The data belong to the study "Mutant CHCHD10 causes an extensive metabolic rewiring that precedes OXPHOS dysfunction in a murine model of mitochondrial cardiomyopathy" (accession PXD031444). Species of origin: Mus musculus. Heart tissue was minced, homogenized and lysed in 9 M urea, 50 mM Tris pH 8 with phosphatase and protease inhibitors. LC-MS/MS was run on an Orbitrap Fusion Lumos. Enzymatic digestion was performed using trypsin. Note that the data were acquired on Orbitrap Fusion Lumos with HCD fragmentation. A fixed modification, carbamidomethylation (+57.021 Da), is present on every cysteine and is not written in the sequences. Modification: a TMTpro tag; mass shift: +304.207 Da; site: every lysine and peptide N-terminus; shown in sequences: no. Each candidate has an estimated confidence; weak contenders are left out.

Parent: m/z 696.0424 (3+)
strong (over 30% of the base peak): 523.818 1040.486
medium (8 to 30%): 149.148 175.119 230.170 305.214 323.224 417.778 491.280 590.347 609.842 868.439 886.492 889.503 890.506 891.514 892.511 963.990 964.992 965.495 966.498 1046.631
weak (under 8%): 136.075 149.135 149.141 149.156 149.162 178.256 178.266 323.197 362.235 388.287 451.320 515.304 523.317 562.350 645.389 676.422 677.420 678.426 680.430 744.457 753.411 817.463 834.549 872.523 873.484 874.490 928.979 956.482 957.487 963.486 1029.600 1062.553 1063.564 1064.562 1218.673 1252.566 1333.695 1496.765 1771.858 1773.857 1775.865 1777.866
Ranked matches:
#1 GEVYDGDPDKVQR	99%
Chemical formula: C78[13C]14H146N20[15N]4O30
Precursor error: +3.2 ppm
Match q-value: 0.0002
Protein match: Mitochondrial import inner membrane translocase subunit TIM44 (Timm44, O35857)
Residues: 406-418
Protein's organism: Mus musculus
Peak labels:
ion	m/z
Y immonium	136.075
y1	175.119
cleaved tag	305.214
b1	362.235
y4 2+	417.778
b2	491.280
y6-NH3 2+	515.304
y6 2+	523.818
a3	562.350
b3	590.347
y8 2+	609.842
internal PDK	645.389
internal PDKV	744.457
b4	753.411
y4	834.549
b5	868.439
y6-NH3	1029.600
b7	1040.486
y6	1046.631
y8	1218.673
b9	1252.566
y9	1333.695
y10	1496.765